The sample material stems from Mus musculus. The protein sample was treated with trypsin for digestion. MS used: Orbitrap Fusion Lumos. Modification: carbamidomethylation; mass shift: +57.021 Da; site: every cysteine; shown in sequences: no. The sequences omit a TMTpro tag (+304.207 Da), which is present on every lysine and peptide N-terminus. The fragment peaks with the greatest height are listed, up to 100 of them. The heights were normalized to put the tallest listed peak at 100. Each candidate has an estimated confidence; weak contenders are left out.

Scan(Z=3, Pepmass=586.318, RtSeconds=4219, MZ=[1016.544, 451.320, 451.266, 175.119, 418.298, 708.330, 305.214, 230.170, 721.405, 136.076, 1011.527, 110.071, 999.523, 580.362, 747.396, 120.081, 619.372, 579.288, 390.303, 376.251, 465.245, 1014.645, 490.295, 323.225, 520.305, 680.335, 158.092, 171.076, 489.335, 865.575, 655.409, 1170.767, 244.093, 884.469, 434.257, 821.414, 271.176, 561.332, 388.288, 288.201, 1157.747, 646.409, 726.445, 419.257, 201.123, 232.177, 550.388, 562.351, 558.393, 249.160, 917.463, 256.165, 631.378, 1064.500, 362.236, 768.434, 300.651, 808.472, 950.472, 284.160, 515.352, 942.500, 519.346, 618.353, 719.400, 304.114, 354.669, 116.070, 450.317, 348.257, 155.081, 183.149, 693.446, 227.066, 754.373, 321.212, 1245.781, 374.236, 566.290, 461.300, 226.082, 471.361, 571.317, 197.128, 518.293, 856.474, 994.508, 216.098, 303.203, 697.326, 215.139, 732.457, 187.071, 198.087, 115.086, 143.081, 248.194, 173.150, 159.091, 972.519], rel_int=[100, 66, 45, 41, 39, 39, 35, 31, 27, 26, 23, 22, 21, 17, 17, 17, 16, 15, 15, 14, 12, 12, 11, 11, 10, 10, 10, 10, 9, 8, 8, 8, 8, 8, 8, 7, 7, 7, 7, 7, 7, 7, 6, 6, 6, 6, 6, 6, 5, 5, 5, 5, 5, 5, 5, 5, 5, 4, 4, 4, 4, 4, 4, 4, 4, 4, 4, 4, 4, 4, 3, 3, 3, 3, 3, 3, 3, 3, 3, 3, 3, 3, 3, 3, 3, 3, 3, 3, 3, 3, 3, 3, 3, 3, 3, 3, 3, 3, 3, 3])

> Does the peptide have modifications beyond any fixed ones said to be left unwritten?
Modifications to report: none.

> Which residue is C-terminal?
Lysine [K].

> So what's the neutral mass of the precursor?
The m/z less the proton mass (1.00728), all multiplied by 3, is 1755.932 Da.

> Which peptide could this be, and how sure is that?
CNELQDIEK [0.99]

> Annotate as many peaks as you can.
cleaved tag 305.214
y1 451.320
b1 465.245
y2-H2O 562.351
b2 579.288
y2 580.362
a3 680.335
y3 693.446
b3 708.330
y4 808.472
b4 821.414
b6 1064.500

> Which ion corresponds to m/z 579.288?
You are looking at b2 at m/z 579.288, which corresponds to the first 2 residues (CN), charge 1+.